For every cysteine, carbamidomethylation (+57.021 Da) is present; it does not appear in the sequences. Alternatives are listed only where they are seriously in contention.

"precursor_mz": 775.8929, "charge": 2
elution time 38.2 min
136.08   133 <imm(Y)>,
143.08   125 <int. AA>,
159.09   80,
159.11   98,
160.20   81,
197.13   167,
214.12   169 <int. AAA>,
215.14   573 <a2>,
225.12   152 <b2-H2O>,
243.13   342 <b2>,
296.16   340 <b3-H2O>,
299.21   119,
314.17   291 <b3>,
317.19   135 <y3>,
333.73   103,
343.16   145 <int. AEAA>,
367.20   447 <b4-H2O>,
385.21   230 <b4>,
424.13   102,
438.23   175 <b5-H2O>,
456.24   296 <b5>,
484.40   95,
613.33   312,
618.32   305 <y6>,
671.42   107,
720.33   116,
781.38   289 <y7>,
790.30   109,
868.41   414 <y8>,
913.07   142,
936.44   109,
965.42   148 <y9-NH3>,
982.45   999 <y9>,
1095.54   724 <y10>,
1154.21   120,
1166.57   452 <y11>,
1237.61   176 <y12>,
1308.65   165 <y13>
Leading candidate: EIAAALNSYTAEAAR
Match probability: 99%
Alternative assignments: -
Mods: none
Molecular formula: C66H107N19O24
Error: -1.5 ppm
Backbone bonds with an ion: 9 of 14
Source protein: Spfh domain/band 7 family protein, putative (MSMEG_1517, A0QSL1)
Position in protein: 411-425
Organism: Mycolicibacterium smegmatis
Residues whose order the peaks leave open: E1-I2, T10-E12, A13-R15

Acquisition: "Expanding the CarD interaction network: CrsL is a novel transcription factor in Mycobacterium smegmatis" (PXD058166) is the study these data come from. Sample organism: Mycolicibacterium smegmatis. Conditions of this sample: material: cells; genotype: ApeB-FLAG; treatment: anhydrotetracycline induction; dose: 10 ng/mL anhydrotetracycline; time: stationary phase (24 h); medium: Middlebrook 7H9 with 0.2% glycerol and 0.05% Tween 80; extract: anti-FLAG immunoprecipitation eluate. enzyme=trypsin. Spectra were acquired by HCD fragmentation; the instrument was Orbitrap Fusion Lumos.